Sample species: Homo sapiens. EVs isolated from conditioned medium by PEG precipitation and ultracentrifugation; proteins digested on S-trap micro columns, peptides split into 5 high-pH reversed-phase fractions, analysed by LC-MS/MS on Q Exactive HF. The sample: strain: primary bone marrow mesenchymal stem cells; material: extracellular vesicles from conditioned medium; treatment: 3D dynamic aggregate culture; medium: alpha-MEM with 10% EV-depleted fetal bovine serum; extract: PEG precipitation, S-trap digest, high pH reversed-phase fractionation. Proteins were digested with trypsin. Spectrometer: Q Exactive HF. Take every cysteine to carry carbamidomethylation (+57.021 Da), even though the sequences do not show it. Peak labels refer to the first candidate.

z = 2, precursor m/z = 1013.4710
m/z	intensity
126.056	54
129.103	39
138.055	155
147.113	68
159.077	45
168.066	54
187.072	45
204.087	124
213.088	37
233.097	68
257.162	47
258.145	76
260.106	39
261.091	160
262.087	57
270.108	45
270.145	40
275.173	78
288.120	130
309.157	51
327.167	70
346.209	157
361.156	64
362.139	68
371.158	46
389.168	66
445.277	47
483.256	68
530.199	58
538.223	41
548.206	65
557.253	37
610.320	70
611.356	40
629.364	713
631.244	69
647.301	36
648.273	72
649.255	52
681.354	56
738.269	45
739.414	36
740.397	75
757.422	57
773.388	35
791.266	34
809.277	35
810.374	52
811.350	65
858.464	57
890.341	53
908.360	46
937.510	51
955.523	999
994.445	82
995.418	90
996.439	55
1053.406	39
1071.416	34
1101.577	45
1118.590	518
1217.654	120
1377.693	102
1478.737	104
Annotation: 147.113 y1 +K, 275.173 y2 +Q, 346.209 y3 +A, 445.277 y4 +V, 629.364 y6 +PS, 757.422 y7 +Q, 858.464 y8 +T, 955.523 y9 +P, 1118.590 y10 +Y, 1217.654 y11 +V, 1377.693 y12 +C, 1478.737 y13 +T, 261.091 b2 +ME, 362.139 b3 +T, 548.206 b5 +GE, 649.255 b6 +T, 809.277 b7 +C, 908.360 b8 +V, 1071.416 b9 +Y, 129.103 y1-H2O, 257.162 y2-H2O, 258.145 y2-NH3, 611.356 y6-H2O, 739.414 y7-H2O, 740.397 y7-NH3, 937.510 y9-H2O, 530.199 b5-H2O, 631.244 b6-H2O, 791.266 b7-H2O, 890.341 b8-H2O, 1053.406 b9-H2O, 233.097 a2, 159.077 internal TG, 187.072 internal GE, 260.106 internal CV, 262.087 internal TC, 270.108 internal ETG-H2O, 288.120 internal ETG, 309.157 internal PTQ-H2O, 327.167 internal PTQ, 361.156 internal TCV, 389.168 internal TGET, 483.256 internal PSVAQ, 610.320 internal PTQPSV
Top candidate: METGETCVYPTQPSVAQK, 0.99
Elemental formula: C85H136N22O31S2; Precursor mass error: +4.5 ppm; Intensity explained: 80%; Bonds covered: 14 of 17; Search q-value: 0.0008; From protein: Collagen alpha-1(I) chain (COL1A1, P02452); Organism: Homo sapiens; Observed mass: 2024.927 Da; Peptide ends: one end was not made by the enzyme; Residues whose order the peaks leave open: M1-E2, G4-E5, P13-S14